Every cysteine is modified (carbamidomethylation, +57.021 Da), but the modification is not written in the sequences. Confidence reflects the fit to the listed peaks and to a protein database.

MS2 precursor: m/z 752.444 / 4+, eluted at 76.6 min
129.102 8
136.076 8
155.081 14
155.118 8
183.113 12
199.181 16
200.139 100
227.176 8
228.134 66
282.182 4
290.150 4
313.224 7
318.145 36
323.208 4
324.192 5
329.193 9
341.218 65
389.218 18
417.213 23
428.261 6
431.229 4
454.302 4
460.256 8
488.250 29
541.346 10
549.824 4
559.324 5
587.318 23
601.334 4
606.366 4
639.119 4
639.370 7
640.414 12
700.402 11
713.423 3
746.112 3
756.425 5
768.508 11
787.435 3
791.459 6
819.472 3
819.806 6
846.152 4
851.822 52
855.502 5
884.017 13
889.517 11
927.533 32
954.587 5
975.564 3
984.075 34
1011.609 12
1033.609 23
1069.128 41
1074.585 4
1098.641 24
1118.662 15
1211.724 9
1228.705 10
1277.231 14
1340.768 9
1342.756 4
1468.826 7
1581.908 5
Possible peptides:
  NLIIPGYVAVISGKLQEISGWKVIVGPR (secure, 99%)
Chemical formula: C141H232N36O36; Explained intensity: 88%; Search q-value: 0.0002; Observed mass: 3005.747 Da; Order not fixed by the main ion series: N1-L2, G6-Y7, G26-R28
Interpreted peaks:
| m/z | ion |
|---|---|
| 136.076 | imm(Y) |
| 155.081 | internal-PG |
| 199.181 | internal-LI-CO |
| 200.139 | a2 |
| 227.176 | internal-LI |
| 228.134 | b2 |
| 313.224 | a3 |
| 318.145 | internal-PGY |
| 323.208 | b3-H2O |
| 324.192 | b3-NH3 |
| 329.193 | y3 |
| 341.218 | b3 |
| 417.213 | internal-PGYV |
| 428.261 | y4 |
| 431.229 | internal-IPGY |
| 454.302 | b4 |
| 488.250 | internal-PGYVA |
| 541.346 | y5 |
| 549.824 | y10^2 |
| 587.318 | internal-PGYVAV |
| 606.366 | y11^2 |
| 640.414 | y6 |
| 713.423 | b14^2 |
| 746.112 | y21^3 |
| 768.508 | y7 |
| 791.459 | y14^2 |
| 819.472 | y23^3 |
| 819.806 | y23^3 13C |
| 851.822 | y24^3 |
| 855.502 | y15^2 |
| 884.017 | y16^2 |
| 889.517 | y25^3 |
| 927.533 | y17^2 |
| 954.587 | y8 |
| 975.564 | y18-NH3^2 |
| 984.075 | y18^2 |
| 1011.609 | y9 |
| 1033.609 | y19^2 |
| 1069.128 | y20^2 |
| 1098.641 | y10 |
| 1118.662 | y21^2 |
| 1211.724 | y11 |
| 1228.705 | y23^2 |
| 1277.231 | y24^2 |
| 1340.768 | y12 |
| 1468.826 | y13 |
| 1581.908 | y14 |

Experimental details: enzyme=trypsin. Instrument = Orbitrap Exploris 480; fragmentation = HCD.